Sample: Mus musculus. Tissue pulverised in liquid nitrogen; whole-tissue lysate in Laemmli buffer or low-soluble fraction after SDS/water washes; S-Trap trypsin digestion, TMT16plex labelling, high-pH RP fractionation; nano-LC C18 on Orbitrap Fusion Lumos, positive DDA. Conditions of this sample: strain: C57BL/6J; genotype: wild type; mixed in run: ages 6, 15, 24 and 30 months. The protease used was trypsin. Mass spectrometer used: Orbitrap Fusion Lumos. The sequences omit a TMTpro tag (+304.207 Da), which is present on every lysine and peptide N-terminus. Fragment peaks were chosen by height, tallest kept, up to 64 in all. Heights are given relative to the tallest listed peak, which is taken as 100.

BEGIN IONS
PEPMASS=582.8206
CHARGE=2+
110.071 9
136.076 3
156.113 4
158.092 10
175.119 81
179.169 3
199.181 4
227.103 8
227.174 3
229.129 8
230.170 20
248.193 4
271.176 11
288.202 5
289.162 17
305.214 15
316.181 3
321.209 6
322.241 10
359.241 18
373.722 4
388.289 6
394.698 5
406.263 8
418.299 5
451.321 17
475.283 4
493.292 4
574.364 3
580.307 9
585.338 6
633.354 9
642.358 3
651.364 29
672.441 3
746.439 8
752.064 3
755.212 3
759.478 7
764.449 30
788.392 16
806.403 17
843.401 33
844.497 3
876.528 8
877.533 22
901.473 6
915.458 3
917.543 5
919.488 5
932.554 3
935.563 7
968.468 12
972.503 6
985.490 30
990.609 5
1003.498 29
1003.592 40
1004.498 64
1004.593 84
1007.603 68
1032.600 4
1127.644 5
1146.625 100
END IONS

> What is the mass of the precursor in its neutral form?
1163.627 Da; that is (m/z − 1.00728) times 2.

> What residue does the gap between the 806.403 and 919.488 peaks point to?
The gap amounts to 113.085; the matching residue is leucine or isoleucine (L/I) at residue mass 113.084.

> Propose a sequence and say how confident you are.
1. W[+31.9898]GPELAR	high

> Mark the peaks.
175.119 y1 | 359.241 y3 | 585.338 y5 | 642.358 y6 | 580.307 b2 | 806.403 b4 | 919.488 b5 | 158.092 y1-NH3 | 229.129 y2-NH3 | 788.392 b4-H2O | 901.473 b5-H2O | 305.214 cleaved tag